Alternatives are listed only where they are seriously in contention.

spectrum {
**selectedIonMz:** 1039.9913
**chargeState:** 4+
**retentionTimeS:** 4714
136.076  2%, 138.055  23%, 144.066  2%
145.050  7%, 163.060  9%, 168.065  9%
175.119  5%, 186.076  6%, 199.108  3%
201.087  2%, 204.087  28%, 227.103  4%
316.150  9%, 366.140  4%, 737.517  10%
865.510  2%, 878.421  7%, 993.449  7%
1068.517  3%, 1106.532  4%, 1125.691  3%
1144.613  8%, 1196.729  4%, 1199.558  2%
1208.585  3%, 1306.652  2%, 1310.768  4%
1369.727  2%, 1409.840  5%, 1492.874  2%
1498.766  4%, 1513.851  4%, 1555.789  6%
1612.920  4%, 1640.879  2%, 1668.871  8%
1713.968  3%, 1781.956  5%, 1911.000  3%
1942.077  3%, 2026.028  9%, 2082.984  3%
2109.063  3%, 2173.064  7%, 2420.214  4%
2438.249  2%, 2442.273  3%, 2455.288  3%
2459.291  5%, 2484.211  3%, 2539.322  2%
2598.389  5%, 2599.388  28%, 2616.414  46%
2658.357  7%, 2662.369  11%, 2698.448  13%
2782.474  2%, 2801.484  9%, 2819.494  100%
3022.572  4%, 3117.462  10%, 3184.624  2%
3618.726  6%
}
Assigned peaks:
y1	175.119
y7	878.421
y8	993.449
y9	1106.532
y11	1306.652
b1	737.517
b5	1125.691
b6	1196.729
b7	1310.768
b8	1409.840
b9-H2O	1492.874
HexNAc fragment	138.055
HexNAc fragment	144.066
HexNAc-2H2O	168.065
HexNAc-H2O	186.076
HexNAc	204.087
HexHexNAc	366.140
Y0	2616.414
Y1	2819.494
Y2	3022.572
Y3	3184.624
Leading candidate: (+304.21)-K(+304.21)PGSFAN(+1540.53)VTIDMC(+57.02)AIIDR (90%)
Mods: a TMTpro tag on the N-terminus, a TMTpro tag on K1, an N-glycan of composition HexNAc2Hex7 on N7 and carbamidomethylation on C13
Monoisotopic mass: 4155.9346 Da
Precursor error: +0.4 ppm
Intensity explained: 54%
Bonds covered: 9 of 17
Species: Rattus norvegicus
Neutral mass: 4155.936 Da
Stretches of unproven order: P2-F5, M12-D17

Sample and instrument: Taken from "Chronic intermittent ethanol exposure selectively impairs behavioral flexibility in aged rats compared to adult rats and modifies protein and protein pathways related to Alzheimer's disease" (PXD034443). The sample was obtained from Rattus norvegicus. Recorded for this sample: material: hippocampus; time: aged (70 weeks old at start); tmt mix: ethanol gavage and water gavage rats; fraction: 9. Protease for the digest: trypsin. Mass spectrometer used: Q Exactive HF.